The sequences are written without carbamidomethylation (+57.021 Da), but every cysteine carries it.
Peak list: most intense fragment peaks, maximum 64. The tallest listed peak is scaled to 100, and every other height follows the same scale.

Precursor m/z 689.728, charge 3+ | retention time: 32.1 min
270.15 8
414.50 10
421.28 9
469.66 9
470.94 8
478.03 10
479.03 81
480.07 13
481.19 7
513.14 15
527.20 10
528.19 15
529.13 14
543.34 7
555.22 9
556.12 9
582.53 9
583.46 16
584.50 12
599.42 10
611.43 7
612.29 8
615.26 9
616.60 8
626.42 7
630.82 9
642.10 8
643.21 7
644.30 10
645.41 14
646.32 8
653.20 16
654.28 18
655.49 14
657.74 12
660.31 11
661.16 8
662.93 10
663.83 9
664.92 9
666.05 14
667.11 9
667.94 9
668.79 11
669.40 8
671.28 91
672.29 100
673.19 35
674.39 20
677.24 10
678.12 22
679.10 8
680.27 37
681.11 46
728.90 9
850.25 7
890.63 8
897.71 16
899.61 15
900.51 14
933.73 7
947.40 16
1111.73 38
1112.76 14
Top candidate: LRVLELNASDERGIQVVR 0.99
Formula: C88H155N29O28
Intensity explained: 41%
Cleavages seen: 10 of 17
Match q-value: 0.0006
From protein: Replication factor C subunit 4 (RFC4, P35249)
Organism: Homo sapiens
Precursor neutral mass: 2066.162 Da
Order not shown by the fragments: L1-R2, L4-E5, A8-D10, G13-V16
What each peak is:
270.15 8 b2
414.50 10 y7^2+
421.28 9 unknown
469.66 9 unknown
470.94 8 unknown
478.03 10 unknown
479.03 81 y8^2+
480.07 13 unknown
481.19 7 unknown
513.14 15 unknown
527.20 10 unknown
528.19 15 unknown
529.13 14 unknown
543.34 7 unknown
555.22 9 unknown
556.12 9 unknown
582.53 9 unknown
583.46 16 unknown
584.50 12 unknown
599.42 10 unknown
611.43 7 b5
612.29 8 unknown
615.26 9 y11^2+
616.60 8 unknown
626.42 7 unknown
630.82 9 unknown
642.10 8 unknown
643.21 7 unknown
644.30 10 unknown
645.41 14 unknown
646.32 8 unknown
653.20 16 unknown
654.28 18 unknown
655.49 14 unknown
657.74 12 unknown
660.31 11 unknown
661.16 8 unknown
662.93 10 unknown
663.83 9 unknown
664.92 9 unknown
666.05 14 unknown
667.11 9 unknown
667.94 9 unknown
668.79 11 unknown
669.40 8 unknown
671.28 91 y6
672.29 100 y12^2+
673.19 35 unknown
674.39 20 unknown
677.24 10 unknown
678.12 22 unknown
679.10 8 unknown
680.27 37 unknown
681.11 46 unknown
728.90 9 y13^2+
850.25 7 y15^2+
890.63 8 y16-H2O^2+
897.71 16 b16^2+
899.61 15 y16^2+
900.51 14 unknown
933.73 7 unknown
947.40 16 b17^2+
1111.73 38 b10
1112.76 14 b10 13C

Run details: Source organism: Homo sapiens. Conditions of this sample: strain: HEK293T; material: nuclear extract; treatment: bait Strep-tagII-ATAD5; extract: Strep-Tactin pull-down. Enzyme used for proteolysis: trypsin. Peptides were fragmented with CID and the spectra were recorded on Orbitrap Fusion Lumos. Low-resolution MS/MS; allow 0.5 m/z on fragment masses.